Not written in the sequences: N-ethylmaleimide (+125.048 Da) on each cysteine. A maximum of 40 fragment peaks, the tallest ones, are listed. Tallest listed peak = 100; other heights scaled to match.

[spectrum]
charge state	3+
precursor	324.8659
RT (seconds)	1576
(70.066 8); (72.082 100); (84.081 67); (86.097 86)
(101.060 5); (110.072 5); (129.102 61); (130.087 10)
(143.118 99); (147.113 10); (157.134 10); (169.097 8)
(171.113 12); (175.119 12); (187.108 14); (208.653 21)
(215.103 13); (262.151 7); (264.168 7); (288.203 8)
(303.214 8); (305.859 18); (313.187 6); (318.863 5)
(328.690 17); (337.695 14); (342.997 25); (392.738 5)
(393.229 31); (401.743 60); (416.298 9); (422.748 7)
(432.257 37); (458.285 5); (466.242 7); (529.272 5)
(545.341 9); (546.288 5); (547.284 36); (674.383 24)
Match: GLKEEIRK
How sure: 0.99
Modifications: none | Molecular formula: C42H77N13O13 | Matched intensity: 65% | Backbone bonds with an ion: 7 of 7 | Observed mass: 971.576 Da
Ion assignments:
| m/z | ion |
|---|---|
| 84.081 | immonium K-NH3 |
| 86.097 | immonium L/I |
| 129.102 | y1-H2O |
| 130.087 | y1-NH3 |
| 143.118 | a2 |
| 147.113 | y1 |
| 171.113 | b2 |
| 208.653 | y3^2+ |
| 264.168 | y4-H2O^2+ |
| 303.214 | y2 |
| 305.859 | y7^3+ |
| 318.863 | parent-H2O^3+ |
| 328.690 | y5-H2O^2+ |
| 337.695 | y5^2+ |
| 392.738 | y6-H2O^2+ |
| 393.229 | y6-NH3^2+ |
| 401.743 | y6^2+ |
| 416.298 | y3 |
| 458.285 | y7^2+ |
| 545.341 | y4 |
| 674.383 | y5 |

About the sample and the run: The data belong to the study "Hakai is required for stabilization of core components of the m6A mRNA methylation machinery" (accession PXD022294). The specimen is from Drosophila melanogaster. Digestion: trypsin. The measurements used Q Exactive Plus as the mass spectrometer and HCD for fragmentation.